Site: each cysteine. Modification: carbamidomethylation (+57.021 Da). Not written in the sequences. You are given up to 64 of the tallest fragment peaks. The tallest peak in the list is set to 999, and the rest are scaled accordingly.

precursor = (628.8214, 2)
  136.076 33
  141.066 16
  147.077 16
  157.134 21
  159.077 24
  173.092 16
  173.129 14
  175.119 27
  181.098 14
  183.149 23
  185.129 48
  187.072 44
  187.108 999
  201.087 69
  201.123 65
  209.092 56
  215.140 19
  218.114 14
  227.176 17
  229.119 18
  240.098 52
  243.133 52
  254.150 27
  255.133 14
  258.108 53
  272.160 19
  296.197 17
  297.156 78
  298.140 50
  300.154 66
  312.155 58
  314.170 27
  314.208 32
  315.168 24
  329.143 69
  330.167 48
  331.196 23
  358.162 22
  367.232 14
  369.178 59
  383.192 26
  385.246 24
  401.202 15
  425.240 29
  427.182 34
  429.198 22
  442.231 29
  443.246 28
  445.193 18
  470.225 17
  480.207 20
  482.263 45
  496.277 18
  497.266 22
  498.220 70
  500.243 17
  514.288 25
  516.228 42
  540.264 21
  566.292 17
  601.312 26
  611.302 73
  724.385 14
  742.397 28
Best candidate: ADIESLLAEQPA (prob. 0.99)
PTMs: none
Elemental formula: C54H89N13O21
Share of listed intensity explained: 80%
Cleavages seen: 7 of 11
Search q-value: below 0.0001
Protein: Glutathione peroxidase (gpo, Q1LJ69)
Precursor neutral mass: 1255.628 Da
Order not fixed by the main ion series: A1-D2, A8-E9, P11-A12
Marked peaks: internal LA-CO (157.134); a2+ (159.077); internal AE-CO (173.092); internal SL-CO (173.129); internal LA (185.129); b2+ (187.072); y2+ (187.108); internal AE (201.087); internal SL (201.123); internal IE-CO (215.140); internal LL (227.176); internal DI (229.119); internal EQ-H2O (240.098); internal IE (243.133); internal EQ (258.108); a3+ (272.160); internal SLL-H2O (296.197); y3-H2O+ (297.156); y3-NH3+ (298.140); b3+ (300.154); internal IES-H2O (312.155); internal LAE (314.170); internal SLL (314.208); y3+ (315.168); internal AEQ (329.143); internal IES (330.167); internal DIE (358.162); internal SLLA (385.246); a4+ (401.202); y4-NH3+ (427.182); b4+ (429.198); internal LAEQ (442.231); internal IESL (443.246); internal DIES (445.193); b5-H2O+ (498.220); b5+ (516.228); b6-H2O+ (611.302); b7-H2O+ (724.385); b7+ (742.397)

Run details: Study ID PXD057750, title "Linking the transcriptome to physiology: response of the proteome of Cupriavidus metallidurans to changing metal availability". The material is from Cupriavidus metallidurans CH34. Experimental condition: medium: Tris-buffered mineral salt medium with sodium gluconate. The sample was digested using trypsin. Spectra were acquired by HCD fragmentation; the instrument was Orbitrap Exploris 480.